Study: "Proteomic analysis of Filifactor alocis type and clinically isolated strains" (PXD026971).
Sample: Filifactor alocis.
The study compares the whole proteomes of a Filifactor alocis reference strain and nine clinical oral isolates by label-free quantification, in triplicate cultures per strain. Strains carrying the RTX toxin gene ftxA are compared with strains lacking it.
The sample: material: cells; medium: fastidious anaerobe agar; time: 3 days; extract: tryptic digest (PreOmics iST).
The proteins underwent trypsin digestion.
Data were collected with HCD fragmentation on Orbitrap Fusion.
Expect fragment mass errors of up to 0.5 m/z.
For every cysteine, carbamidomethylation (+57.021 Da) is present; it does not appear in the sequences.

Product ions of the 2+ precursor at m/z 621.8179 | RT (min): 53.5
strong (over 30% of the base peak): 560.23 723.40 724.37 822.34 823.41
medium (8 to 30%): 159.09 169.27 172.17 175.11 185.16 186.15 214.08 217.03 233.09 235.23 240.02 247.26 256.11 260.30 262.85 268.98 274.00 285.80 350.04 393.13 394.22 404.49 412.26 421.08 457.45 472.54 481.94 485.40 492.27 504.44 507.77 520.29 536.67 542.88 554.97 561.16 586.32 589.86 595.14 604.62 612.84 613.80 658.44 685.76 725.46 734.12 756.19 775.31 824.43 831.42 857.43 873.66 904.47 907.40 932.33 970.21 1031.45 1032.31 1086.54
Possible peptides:
1) ASDFVYAWKR, very high, 99%
Mods: none | Precursor error: +1.6 ppm | Cleavages seen: 7 of 9 | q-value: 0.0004 | Source protein: ABC transporter, substrate-binding protein, family 5 (HMPREF0389_00804, D6GQ29) | Position in protein: 114-123 | Precursor neutral mass: 1241.621 Da | Order not shown by the fragments: A7-K9
Fragment assignments: 175.11: y1+, 560.23: y4+, 723.40: y5+, 822.34: y6+, 485.40: y7++, 542.88: y8++, 586.32: y9++, 274.00: b3+, 421.08: b4+, 520.29: b5+, 256.11: b3-H2O+, 393.13: a4+, 612.84: parent-H2O++, 561.16: y4+ isotope, 724.37: y5+ isotope